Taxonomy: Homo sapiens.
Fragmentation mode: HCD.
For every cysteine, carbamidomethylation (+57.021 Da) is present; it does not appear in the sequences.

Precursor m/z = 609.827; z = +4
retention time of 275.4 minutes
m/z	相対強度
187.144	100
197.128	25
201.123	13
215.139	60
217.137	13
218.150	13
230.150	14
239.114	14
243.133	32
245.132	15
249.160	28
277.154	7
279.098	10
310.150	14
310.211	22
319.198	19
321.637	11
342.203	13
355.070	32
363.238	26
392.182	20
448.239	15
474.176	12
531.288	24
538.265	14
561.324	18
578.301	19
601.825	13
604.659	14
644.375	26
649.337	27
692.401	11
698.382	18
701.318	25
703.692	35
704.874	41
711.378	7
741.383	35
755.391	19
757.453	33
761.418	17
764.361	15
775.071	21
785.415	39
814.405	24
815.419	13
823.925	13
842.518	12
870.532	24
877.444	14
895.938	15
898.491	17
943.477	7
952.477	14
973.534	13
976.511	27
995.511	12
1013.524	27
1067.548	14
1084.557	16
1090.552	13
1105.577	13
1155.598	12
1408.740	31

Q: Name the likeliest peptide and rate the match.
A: LTLYDIAHTPGVAADLSHIETKA - confident

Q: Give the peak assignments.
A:
- y2, 218.150
- y3, 319.198
- y4, 448.239
- y5, 561.324
- y6, 698.382
- y7, 785.415
- y8, 898.491
- y9, 1013.524
- y10, 1084.557
- y11, 1155.598
- y11 2+, 578.301
- y14, 1408.740
- y14 2+, 704.874
- y15 2+, 755.391
- y16 2+, 823.925
- y19 3+, 649.337
- y20 3+, 703.692
- y21 3+, 741.383
- y22 3+, 775.071
- b2, 215.139
- y2-NH3, 201.123
- y9-H2O, 995.511
- y16-NH3 2+, 815.419
- b2-H2O, 197.128
- b3-H2O, 310.211
- a2, 187.144
- int(TK), 230.150
- int(HT), 239.114
- int(IE), 243.133
- int(LY-CO), 249.160
- int(LY), 277.154
- int(YD), 279.098
- int(AHT), 310.150
- int(LYD), 392.182

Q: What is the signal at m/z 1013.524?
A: The identity of the m/z 1013.524 peak is y9: the last 9 residues (DLSHIETKA), charge 1+.

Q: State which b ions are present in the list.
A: b2.